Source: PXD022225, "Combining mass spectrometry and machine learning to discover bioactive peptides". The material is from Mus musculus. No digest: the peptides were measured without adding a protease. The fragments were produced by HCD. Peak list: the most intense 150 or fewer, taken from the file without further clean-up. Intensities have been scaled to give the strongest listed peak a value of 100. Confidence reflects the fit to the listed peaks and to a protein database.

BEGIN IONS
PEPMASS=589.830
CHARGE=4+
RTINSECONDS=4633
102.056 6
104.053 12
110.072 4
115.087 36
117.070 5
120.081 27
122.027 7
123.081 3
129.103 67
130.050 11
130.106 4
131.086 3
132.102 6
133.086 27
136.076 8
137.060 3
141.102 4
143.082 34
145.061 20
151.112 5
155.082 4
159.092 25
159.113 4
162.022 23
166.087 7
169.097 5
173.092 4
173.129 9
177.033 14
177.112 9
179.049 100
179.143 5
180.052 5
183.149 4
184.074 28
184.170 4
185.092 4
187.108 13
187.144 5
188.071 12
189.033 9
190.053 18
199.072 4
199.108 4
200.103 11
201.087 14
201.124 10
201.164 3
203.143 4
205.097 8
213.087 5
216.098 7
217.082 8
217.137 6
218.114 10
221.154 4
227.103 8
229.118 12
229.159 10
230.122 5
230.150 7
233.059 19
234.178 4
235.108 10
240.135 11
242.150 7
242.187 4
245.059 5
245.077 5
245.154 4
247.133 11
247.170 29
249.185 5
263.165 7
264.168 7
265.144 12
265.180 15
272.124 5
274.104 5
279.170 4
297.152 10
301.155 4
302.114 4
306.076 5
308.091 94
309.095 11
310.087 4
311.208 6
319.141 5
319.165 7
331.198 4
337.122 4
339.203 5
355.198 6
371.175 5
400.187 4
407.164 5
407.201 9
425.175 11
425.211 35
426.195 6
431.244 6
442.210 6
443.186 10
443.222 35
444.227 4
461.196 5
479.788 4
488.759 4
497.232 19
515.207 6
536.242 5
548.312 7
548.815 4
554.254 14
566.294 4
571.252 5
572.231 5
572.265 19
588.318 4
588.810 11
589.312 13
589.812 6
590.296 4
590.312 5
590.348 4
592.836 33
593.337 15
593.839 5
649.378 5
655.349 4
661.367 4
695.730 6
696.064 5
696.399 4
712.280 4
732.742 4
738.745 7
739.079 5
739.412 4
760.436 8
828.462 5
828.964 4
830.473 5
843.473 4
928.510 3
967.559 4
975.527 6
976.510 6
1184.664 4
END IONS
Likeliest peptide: AAETVTKGGIMLPEKSQGKVLQA
Conf.: 0.90
Modifications: none
Theoretical neutral mass: 2355.2832 Da
Explained intensity: 16%
Bonds covered: 10 of 22
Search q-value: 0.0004
Neutral mass: 2355.291 Da
Residues the ladder does not order: T4-K7, G8-I10, P13-E14, S16-V20, Q22-A23
Fragment assignments:
* 102.056 = Imm-E
* 104.053 = Imm-M
* 115.087 = a2
* 143.082 = b2
* 200.103 = y2-H2O
* 201.087 = y2-NH3
* 218.114 = y2
* 272.124 = b3
* 331.198 = y3
* 479.788 = y9++
* 592.836 = y11++
* 593.337 = y11++ M+1
* 593.839 = y11++ M+2
* 649.378 = y12++
* 695.730 = y20+++
* 696.064 = y20+++ M+1
* 696.399 = y20+++ M+2
* 738.745 = y21+++
* 739.079 = y21+++ M+1
* 739.412 = y21+++ M+2
* 828.462 = y16++
* 828.964 = y16++ M+1
* 830.473 = y8
* 928.510 = b10
* 1184.664 = y11